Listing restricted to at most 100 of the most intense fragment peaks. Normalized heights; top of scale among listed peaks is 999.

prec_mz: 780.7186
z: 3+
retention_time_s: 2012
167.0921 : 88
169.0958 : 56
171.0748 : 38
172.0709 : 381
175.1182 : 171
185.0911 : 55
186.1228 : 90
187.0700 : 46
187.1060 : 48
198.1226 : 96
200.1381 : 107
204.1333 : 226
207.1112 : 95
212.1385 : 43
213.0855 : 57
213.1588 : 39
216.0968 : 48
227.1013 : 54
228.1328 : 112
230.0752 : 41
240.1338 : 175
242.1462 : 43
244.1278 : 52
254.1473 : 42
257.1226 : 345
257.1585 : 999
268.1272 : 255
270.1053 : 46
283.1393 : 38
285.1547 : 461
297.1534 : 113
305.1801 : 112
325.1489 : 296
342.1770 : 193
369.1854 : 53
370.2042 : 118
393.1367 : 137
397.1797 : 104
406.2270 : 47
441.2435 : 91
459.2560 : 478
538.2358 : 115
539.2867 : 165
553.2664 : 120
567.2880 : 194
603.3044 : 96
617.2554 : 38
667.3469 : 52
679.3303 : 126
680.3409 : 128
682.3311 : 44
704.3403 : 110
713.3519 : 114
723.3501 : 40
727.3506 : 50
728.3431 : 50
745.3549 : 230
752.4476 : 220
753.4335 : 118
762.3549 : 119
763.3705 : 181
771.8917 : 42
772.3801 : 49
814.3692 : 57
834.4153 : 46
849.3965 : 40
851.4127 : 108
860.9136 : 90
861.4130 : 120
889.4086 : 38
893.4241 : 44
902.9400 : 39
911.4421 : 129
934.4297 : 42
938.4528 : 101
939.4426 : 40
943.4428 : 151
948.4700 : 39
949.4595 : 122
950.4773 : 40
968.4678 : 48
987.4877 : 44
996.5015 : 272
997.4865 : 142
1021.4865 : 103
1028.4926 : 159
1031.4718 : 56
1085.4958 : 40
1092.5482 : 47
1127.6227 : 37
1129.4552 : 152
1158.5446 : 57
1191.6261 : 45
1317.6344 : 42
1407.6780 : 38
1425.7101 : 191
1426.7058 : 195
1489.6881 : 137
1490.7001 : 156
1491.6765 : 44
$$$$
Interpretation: (cam)-NLGITSAHPGLHM(ox)SFTGSPGTGK (moderate); else (cam)-NLGITSAHP(ox)GLHMSFTGSPGTGK (very weak)
The doubt is over which residue is modified.
Precursor neutral mass: 2339.134 Da
Ions assigned for the first candidate: 257.1585 -> a2; 459.2560 -> y5; 285.1547 -> b2; 172.0709 -> b1; 325.1489 -> b3-NH3; 996.5015 -> y21-CH4SO++; 268.1272 -> b2-NH3; 745.3549 -> b14++; 204.1333 -> y2; 1426.7058 -> y15-CH4SO 13C; 342.1770 -> b3; 1425.7101 -> y15-CH4SO; 539.2867 -> b5-NH3; 1028.4926 -> y21++; 1490.7001 -> y15 13C; 943.4428 -> y19++; 1489.6881 -> y15; 911.4421 -> y19-CH4SO++; 861.4130 -> b16-NH3++ 13C; 305.1801 -> y3; 704.3403 -> y8; 851.4127 -> y9; 397.1797 -> internal TSAH; 1021.4865 -> y11-CH4SO; 938.4528 -> y10; 603.3044 -> y7; 441.2435 -> y5-H2O; 186.1228 -> y2-H2O; 860.9136 -> b16-NH3++; 1158.5446 -> y12-CH4SO; 185.0911 -> internal SP; 216.0968 -> internal GTG; 187.1060 -> y2-NH3; 834.4153 -> b8-NH3; 987.4877 -> b10-H2O; 934.4297 -> y19-H2O++; 1317.6344 -> y13-H2O; 1085.4958 -> y11; 849.3965 -> y17++; 948.4700 -> b9; 889.4086 -> b17-NH3++

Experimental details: Sample organism: Phaeodactylum tricornutum. Digestion was done with trypsin. MS used: Q Exactive Plus.